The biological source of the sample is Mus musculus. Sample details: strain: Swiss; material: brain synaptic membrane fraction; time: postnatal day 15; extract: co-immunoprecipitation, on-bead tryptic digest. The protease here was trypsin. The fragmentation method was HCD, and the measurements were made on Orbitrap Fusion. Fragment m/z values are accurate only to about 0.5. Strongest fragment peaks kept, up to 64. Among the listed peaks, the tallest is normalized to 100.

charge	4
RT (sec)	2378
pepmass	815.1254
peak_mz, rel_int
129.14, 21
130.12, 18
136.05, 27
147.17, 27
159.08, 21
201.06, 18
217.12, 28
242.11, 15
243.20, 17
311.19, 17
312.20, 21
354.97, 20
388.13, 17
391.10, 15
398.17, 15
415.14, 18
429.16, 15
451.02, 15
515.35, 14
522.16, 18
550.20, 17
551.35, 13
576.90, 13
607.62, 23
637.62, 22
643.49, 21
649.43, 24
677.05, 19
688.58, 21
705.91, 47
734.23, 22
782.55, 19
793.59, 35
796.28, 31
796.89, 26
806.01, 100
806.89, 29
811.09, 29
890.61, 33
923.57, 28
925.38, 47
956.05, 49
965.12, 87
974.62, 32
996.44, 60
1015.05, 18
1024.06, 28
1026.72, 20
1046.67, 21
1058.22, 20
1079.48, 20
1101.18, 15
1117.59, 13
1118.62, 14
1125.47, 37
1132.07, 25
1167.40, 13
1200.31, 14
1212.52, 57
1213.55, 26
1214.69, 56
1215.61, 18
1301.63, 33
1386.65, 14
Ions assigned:
147.17  y1
391.10  y3
649.43  y5
796.28  y6
925.38  y7
996.44  y8
1125.47  y9
1212.52  y10
159.08  b2
705.91  b13++
734.23  b14++
923.57  b18++
129.14  y1-H2O
242.11  b3-H2O
965.12  b19-H2O++ or b9
136.05  imm. Y
1213.55  y10 13C
Hits:
* ASTPYNHHGSRDSGPPPSTVSEAEFEEIMK (0.90)
Formula: C139H209N39O50S
Monoisotopic mass: 3256.4731 Da
Precursor error: -0.2 ppm
Intensity explained: 35%
Backbone bonds with an ion: 12 of 29
Protein match: Cleavage and polyadenylation specificity factor subunit 7 (Cpsf7, Q8BTV2)
Residues: 313-342
Protein's organism: Mus musculus
Measured neutral mass: 3256.472 Da
Residues the ladder does not order: A1-S2, T3-S13, P15-S18, T19-V20, I28-M29